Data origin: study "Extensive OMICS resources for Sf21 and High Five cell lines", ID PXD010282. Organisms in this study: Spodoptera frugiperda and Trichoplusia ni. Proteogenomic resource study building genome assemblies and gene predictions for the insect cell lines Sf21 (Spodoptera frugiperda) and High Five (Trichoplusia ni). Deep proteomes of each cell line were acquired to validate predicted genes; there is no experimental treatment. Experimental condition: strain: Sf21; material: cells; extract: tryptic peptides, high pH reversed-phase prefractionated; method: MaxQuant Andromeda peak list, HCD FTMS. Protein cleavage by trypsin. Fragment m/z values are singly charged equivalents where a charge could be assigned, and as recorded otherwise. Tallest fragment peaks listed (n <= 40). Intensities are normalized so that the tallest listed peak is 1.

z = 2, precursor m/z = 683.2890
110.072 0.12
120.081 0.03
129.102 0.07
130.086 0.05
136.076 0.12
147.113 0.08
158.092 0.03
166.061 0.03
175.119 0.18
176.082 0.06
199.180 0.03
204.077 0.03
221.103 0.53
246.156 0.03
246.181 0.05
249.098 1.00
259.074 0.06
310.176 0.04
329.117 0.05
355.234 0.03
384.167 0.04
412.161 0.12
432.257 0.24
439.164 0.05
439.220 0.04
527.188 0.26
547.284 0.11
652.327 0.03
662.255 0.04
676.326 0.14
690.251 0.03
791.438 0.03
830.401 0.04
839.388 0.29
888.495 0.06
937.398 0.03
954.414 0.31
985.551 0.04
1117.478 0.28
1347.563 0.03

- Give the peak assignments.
  y1 +R (175.119) | y2 +A (246.156) | y4 +SV (432.257) | y5 +D (547.284) | y6 +E (676.326) | y7 +Y (839.388) | y8 +D (954.414) | y9 +Y (1117.478) | b2 +[Gln->pyro-Glu]-QH (249.098) | b3 +Y (412.161) | b4 +D (527.188) | b5 +Y (690.251) | y1-17 (158.092) | y8-17 (937.398) | a2 (221.103) | a3 (384.167) | a5 (662.255) | immonium H (110.072) | immonium Y (136.076)

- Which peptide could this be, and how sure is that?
  [Gln->pyro-Glu]-QHYDYEDSVAR (very strong, 99%)